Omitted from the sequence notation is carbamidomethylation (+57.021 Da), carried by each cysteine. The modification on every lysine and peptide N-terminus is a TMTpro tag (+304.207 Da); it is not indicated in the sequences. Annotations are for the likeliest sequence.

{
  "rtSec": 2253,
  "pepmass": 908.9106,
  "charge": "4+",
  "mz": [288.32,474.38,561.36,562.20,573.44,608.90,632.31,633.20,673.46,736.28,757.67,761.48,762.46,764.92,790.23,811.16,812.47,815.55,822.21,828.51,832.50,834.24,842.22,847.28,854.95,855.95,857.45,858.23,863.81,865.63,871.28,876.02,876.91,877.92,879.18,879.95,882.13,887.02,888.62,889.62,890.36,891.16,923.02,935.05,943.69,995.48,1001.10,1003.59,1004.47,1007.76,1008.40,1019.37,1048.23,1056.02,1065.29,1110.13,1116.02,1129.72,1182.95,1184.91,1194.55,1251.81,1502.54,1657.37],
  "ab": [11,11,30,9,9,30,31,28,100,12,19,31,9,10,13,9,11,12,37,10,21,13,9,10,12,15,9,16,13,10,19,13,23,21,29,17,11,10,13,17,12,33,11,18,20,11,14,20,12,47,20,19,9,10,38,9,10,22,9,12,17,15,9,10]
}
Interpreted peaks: 673.46 [b10^2]; 1007.76 [b16^2]; 1065.29 [b17^2]; 822.21 [b13^2]; 632.31 [y6]; 761.48 [y7]; 608.90 [b9^2]; 561.36 [y5]; 879.18 [b14^2]; 1129.72 [b18^2]; 832.50 [y8]; 1003.59 [y10]; 943.69 [b15^2]; 757.67 [b12^2]; 889.62 [y9]; 1004.47 [y10 13C]; 288.32 [y2]; 474.38 [y4]; 812.47 [b5]; 1056.02 [b17-H2O^2]; 865.63 [y16-H2O^2]; 562.20 [y5 13C]; 573.44 [b8^2]; 762.46 [y7 13C]
Candidate sequences: {"TAM(ox)STPHVAEPAENEQDEQDENGAEASADLR": 0.99}
Modifications: oxidation on M3
Molecular formula: C140[13C]7H231N41[15N]2O62S
Calculated mass: 3631.6141 Da
Intensity explained: 51%
Bonds covered: 19 of 30
From protein: Moesin (MSN, P26038)
Position in protein: 465-495
Taxon: Homo sapiens

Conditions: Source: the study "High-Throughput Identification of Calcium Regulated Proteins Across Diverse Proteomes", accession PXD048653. The biological material was derived from Homo sapiens. The sample: strain: HEK293T; material: cell lysate, soluble fraction after heating; treatment: thermal gradient 42-62 °C (PISA); fraction: 2. Cleaved with trypsin. The instrument was Orbitrap Eclipse, and the fragmentation method was CID. Fragments were measured at unit resolution, so match them within 0.5 m/z.